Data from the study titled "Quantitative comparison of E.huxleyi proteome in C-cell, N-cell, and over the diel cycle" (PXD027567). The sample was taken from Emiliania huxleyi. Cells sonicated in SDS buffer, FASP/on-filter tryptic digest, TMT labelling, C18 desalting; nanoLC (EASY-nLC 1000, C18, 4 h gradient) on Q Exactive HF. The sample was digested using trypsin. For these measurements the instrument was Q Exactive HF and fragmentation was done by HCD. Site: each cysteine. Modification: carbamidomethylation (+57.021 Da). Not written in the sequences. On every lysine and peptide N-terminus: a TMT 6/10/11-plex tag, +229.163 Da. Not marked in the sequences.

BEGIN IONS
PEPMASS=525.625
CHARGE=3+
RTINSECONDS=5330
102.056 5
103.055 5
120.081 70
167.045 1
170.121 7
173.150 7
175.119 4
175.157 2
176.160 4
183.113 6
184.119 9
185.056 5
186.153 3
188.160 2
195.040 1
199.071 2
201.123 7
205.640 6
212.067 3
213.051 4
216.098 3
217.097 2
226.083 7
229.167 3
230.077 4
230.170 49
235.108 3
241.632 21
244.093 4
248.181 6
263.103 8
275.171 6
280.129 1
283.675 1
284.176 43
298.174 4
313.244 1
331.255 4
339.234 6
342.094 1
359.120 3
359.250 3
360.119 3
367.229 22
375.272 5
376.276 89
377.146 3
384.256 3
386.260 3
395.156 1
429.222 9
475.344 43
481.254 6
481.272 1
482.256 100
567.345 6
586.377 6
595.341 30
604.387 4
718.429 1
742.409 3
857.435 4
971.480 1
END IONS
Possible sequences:
1. HDIFDNEVK (prob. 99%)
Modifications: only the fixed ones; Chemical formula: C65[13C]8H113N15[15N]2O21; Calculated monoisotopic mass: 1573.8506 Da; Share of listed intensity explained: 76%; Bond coverage: 8 of 8; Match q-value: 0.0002
Labelled peaks: 376.276 is y1; 475.344 is y2; 604.387 is y3; 718.429 is y4; 367.229 is b1; 184.119 is b1++; 482.256 is b2; 241.632 is b2++; 595.341 is b3; 298.174 is b3++; 742.409 is b4; 857.435 is b5; 429.222 is b5++; 971.480 is b6; 359.250 is y1-NH3; 586.377 is y3-H2O; 339.234 is a1; 567.345 is a3; 216.098 is internal-NE-CO; 226.083 is internal-NE-H2O; 230.077 is internal-DN; 235.108 is internal-FD-CO; 244.093 is internal-NE; 263.103 is internal-FD; 359.120 is internal-DNE; 377.146 is internal-FDN; 102.056 is Imm-E; 120.081 is Imm-F; 230.170 is whole tag